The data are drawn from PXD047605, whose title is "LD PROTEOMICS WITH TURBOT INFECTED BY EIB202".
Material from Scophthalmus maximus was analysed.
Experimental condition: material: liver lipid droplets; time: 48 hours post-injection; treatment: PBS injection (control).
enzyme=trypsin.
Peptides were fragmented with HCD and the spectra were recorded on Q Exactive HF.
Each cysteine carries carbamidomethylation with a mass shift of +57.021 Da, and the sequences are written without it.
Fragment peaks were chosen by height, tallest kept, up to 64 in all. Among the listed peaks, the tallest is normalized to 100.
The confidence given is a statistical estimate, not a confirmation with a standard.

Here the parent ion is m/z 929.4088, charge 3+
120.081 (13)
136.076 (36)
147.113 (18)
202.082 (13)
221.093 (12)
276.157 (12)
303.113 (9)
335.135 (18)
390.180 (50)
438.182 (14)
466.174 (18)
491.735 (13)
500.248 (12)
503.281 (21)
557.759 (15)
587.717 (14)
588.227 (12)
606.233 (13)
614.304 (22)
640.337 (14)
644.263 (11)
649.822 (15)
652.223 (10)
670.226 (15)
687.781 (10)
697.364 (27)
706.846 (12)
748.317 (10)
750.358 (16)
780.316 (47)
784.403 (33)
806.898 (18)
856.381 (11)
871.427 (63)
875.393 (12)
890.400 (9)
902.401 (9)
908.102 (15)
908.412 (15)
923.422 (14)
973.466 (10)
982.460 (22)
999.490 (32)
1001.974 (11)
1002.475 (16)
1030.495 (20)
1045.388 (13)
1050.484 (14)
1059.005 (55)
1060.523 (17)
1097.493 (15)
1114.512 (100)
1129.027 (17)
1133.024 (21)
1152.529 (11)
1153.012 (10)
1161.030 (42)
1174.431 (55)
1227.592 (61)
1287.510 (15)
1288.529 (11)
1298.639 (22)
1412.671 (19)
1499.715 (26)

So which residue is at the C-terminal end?
Lysine, i.e. K.

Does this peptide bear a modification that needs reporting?
Yes. To be listed: oxidation on M7.

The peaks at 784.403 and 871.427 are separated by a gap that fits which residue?
Delta = 87.024; match: serine (S) (residue mass 87.032).

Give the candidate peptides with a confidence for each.
YGGGMGM[Oxidation]GGGGFELSNALDQSSGHLNEK
Chance of being right: 95%

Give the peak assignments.
- y10+, 1114.512
- y8+, 871.427
- y11+, 1227.592
- y21++, 1059.005
- b13+, 1174.431
- y23++, 1161.030
- immonium Y, 136.076
- y7+, 784.403
- y9+, 999.490
- y6+, 697.364
- y14+, 1499.715
- y12+, 1298.639
- y11++, 614.304
- y9-NH3+, 982.460
- y4+, 503.281
- y20++, 1030.495
- y13+, 1412.671
- b4+, 335.135
- b5+, 466.174
- y15++, 806.898
- y1+, 147.113
- y23-CH4SO++, 1129.027
- y14++, 750.358
- y19++ iso1, 1002.475
- y10++, 557.759
- y10-NH3+, 1097.493
- b14+, 1287.510
- y12++, 649.822
- b7+, 670.226
- y5+, 640.337
- precursor-H2O+++, 923.422
- a5+, 438.182
- y21-NH3++, 1050.484
- b7-CH4SO+, 606.233
- b12+, 1045.388
- internal SN, 202.082
- y9-NH3++, 491.735
- immonium F, 120.081
- y9++, 500.248
- b2+, 221.093
- y2+, 276.157
- y13++, 706.846
- y19++, 1001.974
- y23-NH3++, 1152.529
- y18++, 973.466
- b7-H2O+, 652.223
- internal GGGM, 303.113

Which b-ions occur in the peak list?
b2, b4, b5, b7, b12, b13 and b14.

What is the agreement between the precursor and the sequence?
The calculated m/z is 929.4097, so the error is -0.9 ppm.